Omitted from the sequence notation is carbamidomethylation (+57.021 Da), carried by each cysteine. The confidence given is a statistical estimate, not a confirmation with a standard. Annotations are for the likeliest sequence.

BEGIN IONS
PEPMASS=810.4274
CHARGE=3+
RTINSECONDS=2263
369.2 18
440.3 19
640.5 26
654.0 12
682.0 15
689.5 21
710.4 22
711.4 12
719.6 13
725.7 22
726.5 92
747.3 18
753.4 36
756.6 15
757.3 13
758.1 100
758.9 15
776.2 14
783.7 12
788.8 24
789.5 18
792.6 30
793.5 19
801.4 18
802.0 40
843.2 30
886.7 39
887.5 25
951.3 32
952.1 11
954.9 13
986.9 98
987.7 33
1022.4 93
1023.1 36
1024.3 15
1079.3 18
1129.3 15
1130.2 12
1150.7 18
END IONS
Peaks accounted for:
m/z 1150.7: y11
m/z 654.0: y12^2+
m/z 758.1: y14^2+
m/z 843.2: y16^2+
m/z 886.7: y17^2+
m/z 951.3: y18^2+
m/z 986.9: y19^2+
m/z 1022.4: y20^2+
m/z 682.0: y20^3+
m/z 719.6: y21^3+
m/z 1129.3: y22^2+
m/z 753.4: y22^3+
m/z 640.5: b13^2+
m/z 369.2: b4-18
m/z 440.3: b5-18
Suggested sequence: TATIAAESGLHARPAAM[+15.9949]FVQAATK
ID confidence: 90%
Calculated mass: 2428.2533 Da
Species: Cutibacterium granulosum
Residues the ladder does not order: T1-A2, G9-L10, H11-A12, P14-K24

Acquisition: Sample organism: Cutibacterium granulosum DSM 20700. The proteins had been digested by trypsin. Mass spectrometer: Orbitrap Fusion Lumos. Fragmentation method: CID. Fragments were measured at unit resolution, so match them within 0.5 m/z.